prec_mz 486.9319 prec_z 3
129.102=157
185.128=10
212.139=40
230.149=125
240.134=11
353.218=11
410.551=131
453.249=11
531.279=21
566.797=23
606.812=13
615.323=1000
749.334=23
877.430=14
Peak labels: 185.13 -> int(AL), 212.14 -> b2-18, 230.15 -> b2, 240.13 -> int(PAA), 353.22 -> int(PAAL), 410.55 -> y11(3+), 453.25 -> y12(3+), 531.28 -> y9(2+), 566.80 -> y10(2+), 606.81 -> y11-17(2+), 615.32 -> y11(2+), 749.33 -> y6, 877.43 -> y7
Proposed sequence: TKPAALKAQC(+57.02)SQR (prob. 90%)
Formula: C60H107N21O19S; Error: -2.3 ppm; Matched intensity: 90%; Bond coverage: 6 of 12; Order not fixed by the main ion series: A5-L6, A8-R13

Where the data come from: Recorded for this sample: run type: standard. Precursor fragmentation: HCD. These are synthetic peptides, not a digest.